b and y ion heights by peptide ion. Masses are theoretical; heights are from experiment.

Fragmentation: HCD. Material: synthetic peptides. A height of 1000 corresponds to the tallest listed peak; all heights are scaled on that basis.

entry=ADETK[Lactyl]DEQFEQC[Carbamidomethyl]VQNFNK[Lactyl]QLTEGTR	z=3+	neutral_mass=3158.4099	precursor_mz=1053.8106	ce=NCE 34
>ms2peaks
#1 175.119(1000) <y1>
#2 333.188(408) <y3>
#3 462.231(139) <y4>
#4 563.278(571) <y5>
#5 676.362(490) <y6>
#6 804.421(214) <y7>
#7 989.406(195) <b8>
#8 1004.537(271) <y8>
#9 1118.580(573) <y9>
#10 1265.648(318) <y10>
#11 1379.691(312) <y11>
#12 1507.750(274) <y12>
//

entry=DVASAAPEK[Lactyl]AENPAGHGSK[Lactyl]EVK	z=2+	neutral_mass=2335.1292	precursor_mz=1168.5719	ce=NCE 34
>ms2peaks
#1 215.103(311) <b2>
#2 286.140(245) <b3>
#3 444.209(259) <b5>
#4 515.246(159) <b6>
#5 719.393(353) <y6>
#6 741.341(207) <b8>
#7 856.452(256) <y7>
#8 911.453(423) <y16 2+>
#9 913.474(276) <y8>
#10 1026.006(154) <y19 2+>
#11 1081.564(1000) <y10>
#12 1195.607(304) <y11>
#13 1395.686(352) <y13>
#14 1821.898(642) <y16>
//

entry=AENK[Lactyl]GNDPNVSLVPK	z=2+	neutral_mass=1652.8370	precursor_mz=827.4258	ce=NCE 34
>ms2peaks
#1 147.113(230) <y1>
#2 201.087(183) <b2>
#3 244.166(1000) <y2>
#4 315.130(134) <b3>
#5 343.234(133) <y3>
#6 515.246(150) <b4>
#7 543.350(160) <y5>
#8 570.306(41) <y11 2+>
#9 686.310(44) <b6>
#10 801.337(70) <b7>
#11 853.514(411) <y8>
#12 968.541(113) <y9>
#13 1082.584(81) <y10>
#14 1139.605(424) <y11>
//

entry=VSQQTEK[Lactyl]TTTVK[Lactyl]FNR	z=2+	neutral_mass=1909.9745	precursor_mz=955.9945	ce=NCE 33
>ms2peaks
#1 175.119(224) <y1>
#2 187.108(38) <b2>
#3 289.162(158) <y2>
#4 315.166(85) <b3>
#5 436.230(316) <y3>
#6 443.225(82) <b4>
#7 544.273(49) <b5>
#8 636.346(637) <y4>
#9 673.315(56) <b6>
#10 735.415(250) <y5>
#11 836.462(382) <y6>
#12 873.431(38) <b7>
#13 937.510(596) <y7>
#14 1038.558(1000) <y8>
#15 1238.674(716) <y9>
#16 1367.717(524) <y10>
#17 1468.764(659) <y11>
#18 1596.823(190) <y12>
//

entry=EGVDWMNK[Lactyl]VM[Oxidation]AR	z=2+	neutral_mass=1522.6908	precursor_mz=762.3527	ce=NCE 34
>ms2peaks
#1 175.119(1000) <y1>
#2 187.071(319) <b2>
#3 246.156(174) <y2>
#4 286.140(77) <b3>
#5 393.191(170) <y3>
#6 401.167(72) <b4>
#7 492.260(281) <y4>
#8 587.246(56) <b5>
#9 692.376(190) <y5>
#10 806.419(560) <y6>
#11 937.459(588) <y7>
#12 1123.539(196) <y8>
#13 1238.566(172) <y9>
//

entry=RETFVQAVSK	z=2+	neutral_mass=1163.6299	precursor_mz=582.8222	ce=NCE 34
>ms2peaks
#1 147.113(475) <y1>
#2 234.145(1000) <y2>
#3 317.171(124) <b5 2+>
#4 333.213(68) <y3>
#5 381.201(215) <b6 2+>
#6 404.250(119) <y4>
#7 416.719(112) <b7 2+>
#8 532.309(65) <y5>
#9 534.267(214) <b4>
#10 633.336(315) <b5>
#11 761.394(440) <b6>
#12 832.431(867) <b7>
#13 931.500(462) <b8>
#14 1018.532(138) <b9>
//

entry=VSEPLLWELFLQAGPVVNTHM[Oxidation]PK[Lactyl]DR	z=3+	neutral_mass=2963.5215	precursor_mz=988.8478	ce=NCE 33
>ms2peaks
#1 175.119(1000) <y1>
#2 187.108(167) <b2>
#3 316.150(110) <b3>
#4 587.315(733) <y4>
#5 593.288(123) <y9 2+>
#6 691.348(164) <y11 2+>
#7 719.859(107) <y12 2+>
#8 734.350(173) <y5>
#9 825.451(112) <b7>
#10 871.409(174) <y6>
#11 875.949(193) <y15 2+>
#12 1086.500(295) <y8>
#13 1185.568(147) <y9>
#14 1381.689(225) <y11>
#15 1438.711(221) <y12>
#16 1509.748(243) <y13>
//

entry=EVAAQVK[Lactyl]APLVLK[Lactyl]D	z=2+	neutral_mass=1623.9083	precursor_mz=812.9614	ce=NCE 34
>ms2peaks
#1 229.118(149) <b2>
#2 300.155(124) <b3>
#3 334.161(1000) <y2>
#4 371.193(78) <b4>
#5 435.240(46) <b8 2+>
#6 447.245(196) <y3>
#7 483.766(47) <b9 2+>
#8 499.251(128) <b5>
#9 546.313(35) <y4>
#10 598.320(128) <b6>
#11 756.450(111) <y6>
#12 798.436(132) <b7>
#13 869.473(239) <b8>
#14 1079.609(46) <b10>
//